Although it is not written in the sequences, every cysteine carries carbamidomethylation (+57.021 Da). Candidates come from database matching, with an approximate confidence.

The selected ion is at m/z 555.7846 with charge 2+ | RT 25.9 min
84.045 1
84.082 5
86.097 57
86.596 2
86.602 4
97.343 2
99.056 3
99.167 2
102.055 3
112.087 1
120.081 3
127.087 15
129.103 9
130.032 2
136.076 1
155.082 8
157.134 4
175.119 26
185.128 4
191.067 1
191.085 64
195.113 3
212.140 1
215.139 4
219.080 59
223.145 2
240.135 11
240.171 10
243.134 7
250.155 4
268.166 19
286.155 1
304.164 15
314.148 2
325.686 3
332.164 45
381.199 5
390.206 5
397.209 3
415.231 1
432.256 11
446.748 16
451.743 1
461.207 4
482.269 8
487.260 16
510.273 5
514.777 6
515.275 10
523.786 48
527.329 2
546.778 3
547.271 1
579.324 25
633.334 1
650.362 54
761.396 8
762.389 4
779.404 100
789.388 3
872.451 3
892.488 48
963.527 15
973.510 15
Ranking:
  M(ox)AIEAFKER (almost certain)
Modifications: oxidation on M1
Molecular formula: C48H79N13O15S
Error: +0.6 ppm
Bonds covered: 8 of 8
Measured neutral mass: 1109.555 Da
Interpreted peaks: 84.045 immonium E-H2O | 84.082 immonium K-NH3 | 86.097 immonium L/I | 102.055 immonium E | 112.087 immonium R-NH3 | 120.081 immonium F | 155.082 b2-CH4SO+ | 157.134 AI-CO internal | 175.119 y1+ | 185.128 AI internal | 191.085 a2+ | 215.139 IE-CO internal | 219.080 b2+ | 243.134 IE internal | 268.166 b3-CH4SO+ | 286.155 y2-H2O+ | 304.164 y2+ | 325.686 y5++ | 332.164 b3+ | 381.199 y6-H2O++ | 390.206 y6++ | 397.209 b4-CH4SO+ | 415.231 y3-NH3+ | 432.256 y3+ | 446.748 y7++ | 461.207 b4+ | 482.269 y8++ | 523.786 p-CH4SO++ | 546.778 p-H2O++ | 547.271 p-NH3++ | 579.324 y4+ | 633.334 y5-NH3+ | 650.362 y5+ | 761.396 y6-H2O+ | 779.404 y6+ | 872.451 b8-CH4SO+ | 892.488 y7+ | 963.527 y8+

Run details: Derived from Moorella thermoacetica ATCC 39073. Recorded for this sample: strain: ATCC 39073; material: spores; treatment: sporulation at 55 °C; medium: meat liver agar; extract: total spore protein extract. The digesting enzyme was trypsin. Setup: Exactive Plus, HCD.